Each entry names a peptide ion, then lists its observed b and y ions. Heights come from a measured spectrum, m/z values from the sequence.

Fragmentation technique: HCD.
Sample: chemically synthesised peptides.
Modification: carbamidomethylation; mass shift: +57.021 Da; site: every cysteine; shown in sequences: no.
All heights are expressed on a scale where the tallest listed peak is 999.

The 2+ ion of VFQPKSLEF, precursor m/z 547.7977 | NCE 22
<peaks>
m/z 166.086 | h 390 | ion y1+
m/z 247.144 | h 361 | ion b2+
m/z 295.129 | h 39 | ion y2+
m/z 375.203 | h 366 | ion b3+
m/z 424.729 | h 129 | ion y7++
m/z 465.258 | h 83 | ion b8++
m/z 498.263 | h 92 | ion y8++
m/z 600.350 | h 6 | ion b5+
m/z 623.340 | h 20 | ion y5+
m/z 687.382 | h 12 | ion b6+
m/z 720.393 | h 999 | ion y6+
m/z 800.466 | h 93 | ion b7+
m/z 848.451 | h 371 | ion y7+
m/z 929.509 | h 400 | ion b8+
m/z 995.520 | h 54 | ion y8+
</peaks>

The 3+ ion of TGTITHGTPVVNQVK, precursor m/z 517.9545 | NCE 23
<peaks>
m/z 147.113 | h 23 | ion y1+
m/z 159.076 | h 200 | ion b2+
m/z 244.645 | h 5 | ion y4++
m/z 246.181 | h 12 | ion y2+
m/z 260.124 | h 74 | ion b3+
m/z 294.179 | h 40 | ion y5++
m/z 306.161 | h 16 | ion b6++
m/z 334.672 | h 11 | ion b7++
m/z 373.208 | h 12 | ion b4+
m/z 374.240 | h 10 | ion y3+
m/z 385.196 | h 156 | ion b8++
m/z 392.240 | h 999 | ion y7++
m/z 433.722 | h 80 | ion b9++
m/z 442.764 | h 19 | ion y8++
m/z 474.256 | h 68 | ion b5+
m/z 483.256 | h 76 | ion b10++
m/z 488.283 | h 136 | ion y4+
m/z 532.790 | h 22 | ion b11++
m/z 539.804 | h 48 | ion y10++
m/z 587.351 | h 353 | ion y5+
m/z 589.812 | h 5 | ion b12++
m/z 590.328 | h 151 | ion y11++
m/z 611.315 | h 31 | ion b6+
m/z 646.870 | h 219 | ion y12++
m/z 653.841 | h 12 | ion b13++
m/z 668.336 | h 30 | ion b7+
m/z 686.420 | h 78 | ion y6+
m/z 697.394 | h 551 | ion y13++
m/z 703.375 | h 6 | ion b14++
m/z 725.904 | h 324 | ion y14++
m/z 769.384 | h 263 | ion b8+
m/z 783.472 | h 356 | ion y7+
m/z 884.520 | h 9 | ion y8+
m/z 941.541 | h 23 | ion y9+
m/z 965.505 | h 32 | ion b10+
m/z 1064.573 | h 4 | ion b11+
m/z 1078.600 | h 4 | ion y10+
</peaks>

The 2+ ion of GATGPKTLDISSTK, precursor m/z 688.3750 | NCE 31
<peaks>
m/z 129.066 | h 101 | ion b2+
m/z 147.113 | h 641 | ion y1+
m/z 230.114 | h 118 | ion b3+
m/z 248.160 | h 718 | ion y2+
m/z 287.135 | h 84 | ion b4+
m/z 335.193 | h 544 | ion y3+
m/z 421.224 | h 71 | ion b9++
m/z 422.225 | h 593 | ion y4+
m/z 477.766 | h 86 | ion b10++
m/z 496.785 | h 39 | ion y9++
m/z 512.283 | h 185 | ion b6+
m/z 521.282 | h 87 | ion b11++
m/z 535.309 | h 943 | ion y5+
m/z 545.311 | h 399 | ion y10++
m/z 573.822 | h 622 | ion y11++
m/z 613.330 | h 147 | ion b7+
m/z 624.346 | h 961 | ion y12++
m/z 650.336 | h 168 | ion y6+
m/z 659.864 | h 124 | ion y13++
m/z 726.414 | h 138 | ion b8+
m/z 763.420 | h 191 | ion y7+
m/z 841.441 | h 999 | ion b9+
m/z 864.467 | h 411 | ion y8+
m/z 954.525 | h 279 | ion b10+
m/z 992.562 | h 73 | ion y9+
m/z 1041.557 | h 195 | ion b11+
m/z 1089.615 | h 272 | ion y10+
m/z 1128.589 | h 150 | ion b12+
m/z 1146.636 | h 141 | ion y11+
m/z 1229.637 | h 123 | ion b13+
m/z 1247.684 | h 98 | ion y12+
</peaks>

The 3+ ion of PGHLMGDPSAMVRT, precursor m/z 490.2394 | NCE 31
<peaks>
m/z 155.081 | h 13 | ion b2+
m/z 203.116 | h 18 | ion b4++
m/z 253.641 | h 9 | ion y4++
m/z 268.636 | h 30 | ion b5++
m/z 276.167 | h 79 | ion y2+
m/z 289.160 | h 12 | ion y5++
m/z 292.140 | h 397 | ion b3+
m/z 297.147 | h 51 | ion b6++
m/z 354.660 | h 505 | ion b7++
m/z 375.235 | h 363 | ion y3+
m/z 381.202 | h 455 | ion y7++
m/z 403.187 | h 70 | ion b8++
m/z 405.224 | h 412 | ion b4+
m/z 446.703 | h 43 | ion b9++
m/z 506.276 | h 783 | ion y4+
m/z 536.265 | h 163 | ion b5+
m/z 577.313 | h 999 | ion y5+
m/z 593.286 | h 170 | ion b6+
m/z 664.345 | h 899 | ion y6+
m/z 675.326 | h 54 | ion b13++
m/z 708.313 | h 840 | ion b7+
m/z 761.397 | h 434 | ion y7+
m/z 892.398 | h 57 | ion b9+
m/z 933.446 | h 40 | ion y9+
m/z 963.435 | h 55 | ion b10+
</peaks>

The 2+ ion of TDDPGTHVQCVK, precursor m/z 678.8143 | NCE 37
<peaks>
m/z 147.113 | h 277 | ion y1+
m/z 217.082 | h 301 | ion b2+
m/z 246.181 | h 95 | ion y2+
m/z 332.109 | h 249 | ion b3+
m/z 385.703 | h 183 | ion y6++
m/z 406.212 | h 225 | ion y3+
m/z 429.162 | h 11 | ion b4+
m/z 436.226 | h 94 | ion y7++
m/z 464.737 | h 155 | ion y8++
m/z 486.183 | h 29 | ion b5+
m/z 513.263 | h 999 | ion y9++
m/z 534.270 | h 269 | ion y4+
m/z 570.777 | h 47 | ion y10++
m/z 587.231 | h 31 | ion b6+
m/z 628.290 | h 15 | ion y11++
m/z 633.339 | h 354 | ion y5+
m/z 724.290 | h 53 | ion b7+
m/z 770.398 | h 265 | ion y6+
m/z 823.358 | h 34 | ion b8+
m/z 871.445 | h 105 | ion y7+
m/z 928.467 | h 220 | ion y8+
m/z 951.417 | h 40 | ion b9+
m/z 1025.520 | h 248 | ion y9+
m/z 1111.447 | h 18 | ion b10+
m/z 1140.547 | h 21 | ion y10+
</peaks>